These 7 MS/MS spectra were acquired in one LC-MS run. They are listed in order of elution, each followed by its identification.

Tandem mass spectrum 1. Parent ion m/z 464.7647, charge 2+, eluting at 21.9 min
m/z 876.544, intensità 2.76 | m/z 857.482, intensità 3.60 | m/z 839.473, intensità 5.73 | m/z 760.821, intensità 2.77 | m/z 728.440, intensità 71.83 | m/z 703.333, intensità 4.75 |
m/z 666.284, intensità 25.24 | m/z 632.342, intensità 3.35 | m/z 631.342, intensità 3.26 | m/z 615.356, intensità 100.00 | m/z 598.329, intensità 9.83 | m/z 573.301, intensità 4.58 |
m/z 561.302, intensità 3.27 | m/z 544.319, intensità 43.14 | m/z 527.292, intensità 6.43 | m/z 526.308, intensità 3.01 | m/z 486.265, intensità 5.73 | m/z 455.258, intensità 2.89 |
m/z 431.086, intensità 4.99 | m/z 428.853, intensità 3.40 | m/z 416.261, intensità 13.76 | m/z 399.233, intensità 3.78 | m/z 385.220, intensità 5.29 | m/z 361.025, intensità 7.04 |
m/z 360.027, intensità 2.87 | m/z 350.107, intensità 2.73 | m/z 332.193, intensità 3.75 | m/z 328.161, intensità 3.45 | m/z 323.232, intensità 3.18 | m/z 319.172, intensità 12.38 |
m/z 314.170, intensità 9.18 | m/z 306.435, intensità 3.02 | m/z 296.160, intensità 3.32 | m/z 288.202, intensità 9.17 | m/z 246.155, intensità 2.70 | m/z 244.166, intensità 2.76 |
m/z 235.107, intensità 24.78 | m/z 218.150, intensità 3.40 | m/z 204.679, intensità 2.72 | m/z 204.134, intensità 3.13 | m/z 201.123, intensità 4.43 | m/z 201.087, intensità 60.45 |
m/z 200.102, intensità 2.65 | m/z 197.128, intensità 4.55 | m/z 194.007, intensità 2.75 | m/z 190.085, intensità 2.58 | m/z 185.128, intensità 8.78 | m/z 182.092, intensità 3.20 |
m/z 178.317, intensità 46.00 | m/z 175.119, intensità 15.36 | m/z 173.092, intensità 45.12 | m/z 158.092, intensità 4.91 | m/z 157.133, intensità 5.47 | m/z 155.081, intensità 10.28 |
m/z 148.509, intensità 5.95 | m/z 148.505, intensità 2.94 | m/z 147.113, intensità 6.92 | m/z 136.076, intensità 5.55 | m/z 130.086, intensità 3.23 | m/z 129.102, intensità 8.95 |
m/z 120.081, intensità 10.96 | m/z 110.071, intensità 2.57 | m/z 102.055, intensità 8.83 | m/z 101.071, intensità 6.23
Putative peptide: AEIAQQLR
Confidence in the match: 0.85
Alternatives: AELAQQIR [0.10]
PTMs: none | Chemical formula: C39H69N13O13 | Intensity explained: 62% | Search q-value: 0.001
Interpreted peaks for the first candidate: 101.071 [Imm-Q]; 102.055 [Imm-E]; 157.133 [internal IA-CO]; 158.092 [y1-NH3+]; 173.092 [a2+]; 175.119 [y1+]; 185.128 [internal IA]; 200.102 [internal AQ]; 201.087 [b2+]; 288.202 [y2+]; 296.160 [b3-H2O+]; 314.170 [b3+]; 328.161 [internal AQQ]; 399.233 [y3-NH3+]; 416.261 [y3+]; 526.308 [y4-H2O+]; 527.292 [y4-NH3+]; 544.319 [y4+]; 598.329 [y5-NH3+]; 615.356 [y5+]; 728.440 [y6+]; 839.473 [y7-H2O+]; 857.482 [y7+]

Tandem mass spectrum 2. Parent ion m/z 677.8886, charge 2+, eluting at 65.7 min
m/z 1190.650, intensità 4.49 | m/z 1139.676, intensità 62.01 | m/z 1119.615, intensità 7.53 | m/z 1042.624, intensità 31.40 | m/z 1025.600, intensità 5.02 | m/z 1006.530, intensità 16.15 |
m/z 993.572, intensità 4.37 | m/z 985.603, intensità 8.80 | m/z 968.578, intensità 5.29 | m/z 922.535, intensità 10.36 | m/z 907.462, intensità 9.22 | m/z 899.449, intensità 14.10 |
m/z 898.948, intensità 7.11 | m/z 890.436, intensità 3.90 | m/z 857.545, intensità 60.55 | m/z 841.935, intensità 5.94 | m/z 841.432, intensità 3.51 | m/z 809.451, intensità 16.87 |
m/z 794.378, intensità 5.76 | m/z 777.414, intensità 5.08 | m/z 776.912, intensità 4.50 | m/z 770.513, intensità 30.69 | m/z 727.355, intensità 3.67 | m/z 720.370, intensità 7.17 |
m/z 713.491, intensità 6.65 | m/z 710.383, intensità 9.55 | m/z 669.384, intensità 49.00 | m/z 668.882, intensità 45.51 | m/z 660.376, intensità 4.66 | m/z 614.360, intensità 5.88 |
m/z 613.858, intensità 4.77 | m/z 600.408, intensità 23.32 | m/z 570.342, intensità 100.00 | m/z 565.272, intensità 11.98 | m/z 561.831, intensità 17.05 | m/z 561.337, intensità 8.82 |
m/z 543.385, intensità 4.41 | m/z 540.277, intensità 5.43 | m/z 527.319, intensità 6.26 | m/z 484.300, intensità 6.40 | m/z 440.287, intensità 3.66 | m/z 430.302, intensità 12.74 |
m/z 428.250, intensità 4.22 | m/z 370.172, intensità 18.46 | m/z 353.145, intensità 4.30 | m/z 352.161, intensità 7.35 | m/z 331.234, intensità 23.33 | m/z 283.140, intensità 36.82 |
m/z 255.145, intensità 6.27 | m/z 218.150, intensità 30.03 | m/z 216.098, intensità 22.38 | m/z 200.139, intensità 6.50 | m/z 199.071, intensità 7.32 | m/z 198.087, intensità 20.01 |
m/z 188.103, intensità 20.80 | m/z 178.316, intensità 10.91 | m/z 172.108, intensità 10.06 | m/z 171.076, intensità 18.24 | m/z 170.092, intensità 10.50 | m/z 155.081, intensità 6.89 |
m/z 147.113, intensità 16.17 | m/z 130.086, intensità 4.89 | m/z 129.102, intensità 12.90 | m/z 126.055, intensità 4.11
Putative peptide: QSPGQSGLGLVIAK
Confidence in the match: 0.99
PTMs: none | Chemical formula: C59H103N17O19 | Intensity explained: 81% | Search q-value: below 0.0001
Interpreted peaks: 129.102 [y1-H2O+]; 130.086 [y1-NH3+]; 147.113 [y1+]; 155.081 [internal PG]; 188.103 [a2+]; 198.087 [b2-H2O+]; 199.071 [b2-NH3+]; 200.139 [y2-H2O+]; 216.098 [b2+]; 218.150 [y2+]; 283.140 [internal PGQ]; 331.234 [y3+]; 352.161 [b4-H2O+]; 353.145 [b4-NH3+]; 370.172 [b4+]; 430.302 [y4+]; 484.300 [y10-H2O++]; 540.277 [internal PGQSGL]; 543.385 [y5+]; 561.337 [y12-H2O++]; 561.831 [y12-NH3++]; 570.342 [y12++]; 600.408 [y6+]; 613.858 [y13++]; 614.360 [y13++ isotope]; 668.882 [prec-H2O++]; 669.384 [prec-H2O++ isotope]; 713.491 [y7+]; 770.513 [y8+]; 794.378 [b9-H2O+]; 857.545 [y9+]; 907.462 [b10-H2O+]; 968.578 [y10-NH3+]; 985.603 [y10+]; 1006.530 [b11-H2O+]; 1025.600 [y11-NH3+]; 1042.624 [y11+]; 1119.615 [b12-H2O+]; 1139.676 [y12+]; 1190.650 [b13-H2O+]

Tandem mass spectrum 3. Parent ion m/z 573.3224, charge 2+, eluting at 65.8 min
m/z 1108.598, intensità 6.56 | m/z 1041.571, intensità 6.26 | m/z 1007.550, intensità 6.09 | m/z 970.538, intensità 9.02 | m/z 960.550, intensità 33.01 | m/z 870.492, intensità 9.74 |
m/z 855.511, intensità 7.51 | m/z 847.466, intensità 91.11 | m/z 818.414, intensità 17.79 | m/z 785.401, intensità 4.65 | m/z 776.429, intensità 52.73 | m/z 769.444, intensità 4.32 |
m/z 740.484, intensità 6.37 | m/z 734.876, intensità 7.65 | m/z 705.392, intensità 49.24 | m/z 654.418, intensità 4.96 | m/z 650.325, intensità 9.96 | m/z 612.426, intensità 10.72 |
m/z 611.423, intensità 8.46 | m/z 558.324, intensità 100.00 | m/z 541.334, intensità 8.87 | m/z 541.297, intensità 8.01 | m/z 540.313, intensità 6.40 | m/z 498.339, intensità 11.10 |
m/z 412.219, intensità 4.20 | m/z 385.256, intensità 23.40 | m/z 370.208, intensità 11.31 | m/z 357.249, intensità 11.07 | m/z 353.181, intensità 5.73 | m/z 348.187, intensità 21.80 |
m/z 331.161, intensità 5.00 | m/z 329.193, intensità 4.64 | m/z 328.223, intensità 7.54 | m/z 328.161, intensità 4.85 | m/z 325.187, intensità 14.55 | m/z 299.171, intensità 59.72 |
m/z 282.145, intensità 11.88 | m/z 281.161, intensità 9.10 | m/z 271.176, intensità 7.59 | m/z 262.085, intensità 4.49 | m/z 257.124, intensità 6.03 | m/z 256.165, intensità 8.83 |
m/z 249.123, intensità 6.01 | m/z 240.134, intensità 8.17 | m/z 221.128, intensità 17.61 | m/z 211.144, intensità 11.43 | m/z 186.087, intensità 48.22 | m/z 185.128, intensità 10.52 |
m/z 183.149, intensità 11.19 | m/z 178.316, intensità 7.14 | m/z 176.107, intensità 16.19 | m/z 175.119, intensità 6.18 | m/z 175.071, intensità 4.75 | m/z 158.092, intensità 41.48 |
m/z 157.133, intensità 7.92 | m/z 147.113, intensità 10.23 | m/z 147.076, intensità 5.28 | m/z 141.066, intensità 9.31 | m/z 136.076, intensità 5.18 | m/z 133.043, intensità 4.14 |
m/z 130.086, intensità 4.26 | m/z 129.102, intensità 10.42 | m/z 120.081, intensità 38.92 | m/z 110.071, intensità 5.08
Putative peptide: NALAAFPINSK
Confidence in the match: 0.99
PTMs: none | Chemical formula: C52H84N14O15 | Intensity explained: 70% | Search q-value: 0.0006
Interpreted peaks: 120.081 [Imm-F]; 129.102 [y1-H2O+]; 130.086 [y1-NH3+]; 147.113 [y1+]; 157.133 [internal AL-CO]; 158.092 [a2+]; 183.149 [internal PI-CO]; 185.128 [internal AL]; 186.087 [b2+]; 211.144 [internal PI]; 256.165 [internal ALA]; 271.176 [a3+]; 281.161 [b3-H2O+]; 282.145 [b3-NH3+]; 299.171 [b3+]; 325.187 [internal PIN]; 331.161 [y3-NH3+]; 348.187 [y3+]; 353.181 [b4-NH3+]; 370.208 [b4+]; 412.219 [internal PINS]; 540.313 [y5-H2O+]; 541.297 [y5-NH3+]; 558.324 [y5+]; 705.392 [y6+]; 776.429 [y7+]; 847.466 [y8+]; 960.550 [y9+]

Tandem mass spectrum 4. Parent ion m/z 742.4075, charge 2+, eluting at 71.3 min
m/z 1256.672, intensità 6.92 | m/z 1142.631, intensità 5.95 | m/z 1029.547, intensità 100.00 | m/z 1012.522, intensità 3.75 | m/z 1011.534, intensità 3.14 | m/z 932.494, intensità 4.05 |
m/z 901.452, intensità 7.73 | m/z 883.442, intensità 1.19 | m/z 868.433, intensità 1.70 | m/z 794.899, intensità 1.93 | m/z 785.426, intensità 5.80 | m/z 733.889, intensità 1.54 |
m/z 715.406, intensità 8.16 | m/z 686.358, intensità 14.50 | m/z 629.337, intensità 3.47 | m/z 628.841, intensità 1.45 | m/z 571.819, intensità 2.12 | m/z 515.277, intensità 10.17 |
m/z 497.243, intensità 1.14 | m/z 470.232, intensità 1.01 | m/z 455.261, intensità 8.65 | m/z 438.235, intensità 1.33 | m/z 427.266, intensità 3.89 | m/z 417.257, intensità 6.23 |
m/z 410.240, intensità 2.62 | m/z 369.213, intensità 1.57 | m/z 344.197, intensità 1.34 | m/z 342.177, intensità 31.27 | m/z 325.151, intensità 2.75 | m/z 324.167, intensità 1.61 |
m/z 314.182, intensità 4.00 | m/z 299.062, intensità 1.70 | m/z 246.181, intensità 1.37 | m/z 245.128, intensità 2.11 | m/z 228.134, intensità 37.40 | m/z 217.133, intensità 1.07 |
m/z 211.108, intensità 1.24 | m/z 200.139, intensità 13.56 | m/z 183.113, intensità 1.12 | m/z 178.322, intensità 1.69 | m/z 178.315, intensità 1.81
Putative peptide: NLNIPFVGPDNRK
Confidence in the match: 0.99
PTMs: none | Chemical formula: C66H106N20O19 | Intensity explained: 89% | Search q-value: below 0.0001
Interpreted peaks: 200.139 [a2+]; 211.108 [b2-NH3+]; 217.133 [internal PF-CO]; 228.134 [b2+]; 245.128 [internal PF]; 314.182 [a3+]; 324.167 [b3-H2O+]; 325.151 [b3-NH3+]; 342.177 [b3+]; 344.197 [internal PFV]; 417.257 [y3+]; 427.266 [a4+]; 438.235 [b4-NH3+]; 455.261 [b4+]; 515.277 [y9++]; 571.819 [y10++]; 628.841 [y11++]; 629.337 [y5+]; 686.358 [y6+]; 733.889 [prec-NH3++]; 785.426 [y7+]; 932.494 [y8+]; 1011.534 [y9-H2O+]; 1012.522 [y9-NH3+]; 1029.547 [y9+]; 1142.631 [y10+]; 1256.672 [y11+]

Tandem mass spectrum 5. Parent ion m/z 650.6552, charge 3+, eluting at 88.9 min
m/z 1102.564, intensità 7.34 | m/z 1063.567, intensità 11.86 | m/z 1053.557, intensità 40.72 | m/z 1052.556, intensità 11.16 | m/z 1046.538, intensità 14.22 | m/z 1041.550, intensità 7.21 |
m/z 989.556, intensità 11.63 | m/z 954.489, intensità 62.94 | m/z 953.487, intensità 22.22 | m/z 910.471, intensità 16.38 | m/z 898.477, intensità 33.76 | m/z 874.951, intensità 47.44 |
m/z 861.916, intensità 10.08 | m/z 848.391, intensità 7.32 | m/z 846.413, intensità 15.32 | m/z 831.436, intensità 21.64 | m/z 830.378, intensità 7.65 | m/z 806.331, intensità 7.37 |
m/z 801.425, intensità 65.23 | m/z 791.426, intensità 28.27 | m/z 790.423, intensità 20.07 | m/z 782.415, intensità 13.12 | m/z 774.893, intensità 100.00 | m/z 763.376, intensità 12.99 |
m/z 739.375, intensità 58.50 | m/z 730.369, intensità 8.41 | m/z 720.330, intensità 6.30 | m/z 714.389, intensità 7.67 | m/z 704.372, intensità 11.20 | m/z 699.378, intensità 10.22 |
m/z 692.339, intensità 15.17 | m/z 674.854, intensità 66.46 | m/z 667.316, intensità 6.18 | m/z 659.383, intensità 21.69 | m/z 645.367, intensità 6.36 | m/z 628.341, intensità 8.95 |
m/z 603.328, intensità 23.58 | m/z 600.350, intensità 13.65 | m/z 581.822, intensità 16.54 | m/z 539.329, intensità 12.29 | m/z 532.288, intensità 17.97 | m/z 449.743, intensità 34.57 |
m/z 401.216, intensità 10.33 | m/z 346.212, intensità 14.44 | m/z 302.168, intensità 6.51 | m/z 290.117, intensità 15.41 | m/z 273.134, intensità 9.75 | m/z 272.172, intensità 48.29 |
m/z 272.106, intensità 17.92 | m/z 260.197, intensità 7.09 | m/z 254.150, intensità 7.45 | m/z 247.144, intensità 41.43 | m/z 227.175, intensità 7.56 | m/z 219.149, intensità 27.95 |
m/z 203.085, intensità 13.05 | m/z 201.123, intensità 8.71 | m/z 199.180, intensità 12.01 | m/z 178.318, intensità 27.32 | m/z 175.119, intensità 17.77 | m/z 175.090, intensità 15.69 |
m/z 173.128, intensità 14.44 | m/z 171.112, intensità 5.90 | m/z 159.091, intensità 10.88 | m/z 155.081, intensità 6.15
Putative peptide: NGQQVGTYFGPPATWQAK
Confidence in the match: 0.90
PTMs: none | Chemical formula: C89H128N24O26 | Intensity explained: 18% | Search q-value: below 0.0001
Interpreted peaks: 159.091 [Imm-W]; 201.123 [y2-NH3+]; 346.212 [y3+]; 401.216 [y7++]; 449.743 [y8++]; 532.288 [y4+]; 667.316 [b7-H2O+]; 704.372 [y6+]; 801.425 [y7+]; 830.378 [b8-H2O+]; 848.391 [b8+]; 898.477 [y8+]; 1102.564 [y10+]

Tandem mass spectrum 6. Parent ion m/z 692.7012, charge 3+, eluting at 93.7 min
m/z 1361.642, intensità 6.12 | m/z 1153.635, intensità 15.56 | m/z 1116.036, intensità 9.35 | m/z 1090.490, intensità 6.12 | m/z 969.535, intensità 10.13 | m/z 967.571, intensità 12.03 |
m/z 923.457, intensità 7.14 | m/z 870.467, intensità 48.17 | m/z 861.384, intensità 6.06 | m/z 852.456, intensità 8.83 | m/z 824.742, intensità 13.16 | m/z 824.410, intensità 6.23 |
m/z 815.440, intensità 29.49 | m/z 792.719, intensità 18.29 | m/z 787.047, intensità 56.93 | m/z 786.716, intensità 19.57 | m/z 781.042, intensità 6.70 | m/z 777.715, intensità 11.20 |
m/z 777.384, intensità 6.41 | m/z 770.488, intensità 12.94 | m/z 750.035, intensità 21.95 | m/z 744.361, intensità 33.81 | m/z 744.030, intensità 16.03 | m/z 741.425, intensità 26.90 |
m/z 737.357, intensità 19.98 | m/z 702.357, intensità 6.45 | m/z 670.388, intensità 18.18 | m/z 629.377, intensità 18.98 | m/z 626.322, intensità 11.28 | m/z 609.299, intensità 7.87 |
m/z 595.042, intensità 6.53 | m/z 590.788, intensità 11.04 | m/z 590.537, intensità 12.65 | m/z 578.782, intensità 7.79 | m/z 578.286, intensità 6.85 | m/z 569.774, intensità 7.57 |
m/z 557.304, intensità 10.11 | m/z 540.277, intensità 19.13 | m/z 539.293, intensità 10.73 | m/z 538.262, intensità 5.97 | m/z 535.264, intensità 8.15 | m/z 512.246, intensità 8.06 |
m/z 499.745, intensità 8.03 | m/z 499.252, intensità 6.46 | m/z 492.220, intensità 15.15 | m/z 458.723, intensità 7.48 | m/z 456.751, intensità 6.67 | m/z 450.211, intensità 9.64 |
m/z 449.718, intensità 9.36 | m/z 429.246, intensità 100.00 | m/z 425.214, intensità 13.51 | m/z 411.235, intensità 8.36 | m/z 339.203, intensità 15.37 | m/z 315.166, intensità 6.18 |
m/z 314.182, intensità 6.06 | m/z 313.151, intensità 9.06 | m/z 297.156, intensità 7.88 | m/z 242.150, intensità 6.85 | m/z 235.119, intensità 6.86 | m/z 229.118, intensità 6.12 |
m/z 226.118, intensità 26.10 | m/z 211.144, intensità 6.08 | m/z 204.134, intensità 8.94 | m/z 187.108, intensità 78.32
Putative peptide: ADPHAPLLPLQPQSPQAQPA
Confidence in the match: 0.90
PTMs: none | Chemical formula: C93H146N26O28 | Intensity explained: 18% | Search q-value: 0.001
Interpreted peaks: 187.108 [y2+]; 297.156 [y3-H2O+]; 315.166 [y3+]; 456.751 [b9++]; 492.220 [b5+]; 702.357 [b7+]; 815.440 [b8+]; 923.457 [y9+]; 1153.635 [b11+]

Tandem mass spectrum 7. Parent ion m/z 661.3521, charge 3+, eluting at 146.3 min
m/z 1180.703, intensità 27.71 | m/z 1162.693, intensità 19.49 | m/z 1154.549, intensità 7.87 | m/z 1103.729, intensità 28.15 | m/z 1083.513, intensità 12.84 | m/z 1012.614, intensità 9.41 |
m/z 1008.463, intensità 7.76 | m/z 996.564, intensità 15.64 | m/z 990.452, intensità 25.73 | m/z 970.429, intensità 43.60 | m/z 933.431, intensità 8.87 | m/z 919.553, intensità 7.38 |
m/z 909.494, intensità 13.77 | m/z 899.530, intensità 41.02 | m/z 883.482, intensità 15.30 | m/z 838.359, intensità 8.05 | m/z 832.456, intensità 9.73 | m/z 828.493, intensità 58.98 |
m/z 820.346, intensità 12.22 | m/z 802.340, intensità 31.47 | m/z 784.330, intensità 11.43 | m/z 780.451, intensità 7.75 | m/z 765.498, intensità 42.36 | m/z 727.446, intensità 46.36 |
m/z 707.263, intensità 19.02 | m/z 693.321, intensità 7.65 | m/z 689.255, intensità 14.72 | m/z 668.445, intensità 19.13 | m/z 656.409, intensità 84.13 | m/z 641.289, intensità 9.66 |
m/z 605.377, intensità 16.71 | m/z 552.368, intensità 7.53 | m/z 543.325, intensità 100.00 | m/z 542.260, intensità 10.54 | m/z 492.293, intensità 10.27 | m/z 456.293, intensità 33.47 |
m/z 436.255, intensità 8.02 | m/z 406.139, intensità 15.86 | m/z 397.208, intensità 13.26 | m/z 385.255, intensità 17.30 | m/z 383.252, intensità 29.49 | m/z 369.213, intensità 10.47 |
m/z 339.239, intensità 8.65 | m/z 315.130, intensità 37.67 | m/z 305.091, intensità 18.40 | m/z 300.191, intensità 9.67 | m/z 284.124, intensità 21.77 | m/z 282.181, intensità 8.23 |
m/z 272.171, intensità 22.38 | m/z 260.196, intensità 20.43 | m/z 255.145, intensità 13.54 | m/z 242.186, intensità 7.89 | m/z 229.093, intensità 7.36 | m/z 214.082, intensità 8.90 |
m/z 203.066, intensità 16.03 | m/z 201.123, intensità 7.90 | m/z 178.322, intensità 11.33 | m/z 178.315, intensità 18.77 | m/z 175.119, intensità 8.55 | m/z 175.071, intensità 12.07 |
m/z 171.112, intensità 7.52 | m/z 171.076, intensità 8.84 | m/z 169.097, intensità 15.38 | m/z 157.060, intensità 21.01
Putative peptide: SGC(cam)TPADLPALATAISALPR
Confidence in the match: 0.99
PTMs: carbamidomethylation on C3 | Chemical formula: C85H144N24O28S | Intensity explained: 57% | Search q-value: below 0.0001
Interpreted peaks: 169.097 [internal PA]; 175.119 [y1+]; 201.123 [internal IS]; 255.145 [y2-NH3+]; 272.171 [y2+]; 282.181 [internal LPA]; 284.124 [internal PAD]; 305.091 [b3+]; 369.213 [internal SALP]; 385.255 [y3+]; 397.208 [internal PADL]; 406.139 [b4+]; 456.293 [y4+]; 543.325 [y5+]; 656.409 [y6+]; 689.255 [b7+]; 727.446 [y7+]; 784.330 [b8-H2O+]; 802.340 [b8+]; 828.493 [y8+]; 899.530 [y9+]; 970.429 [b10+]; 1012.614 [y10+]; 1083.513 [b11+]; 1154.549 [b12+]; 1162.693 [y12-H2O+]; 1180.703 [y12+]

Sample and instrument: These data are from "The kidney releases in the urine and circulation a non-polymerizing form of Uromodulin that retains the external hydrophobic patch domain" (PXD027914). Sample details: organism: Homo sapiens; method: Orbitrap Fusion Lumos, trypsin digest, EThcD. The peptides come from proteins digested with trypsin. Fragmentation by HCD.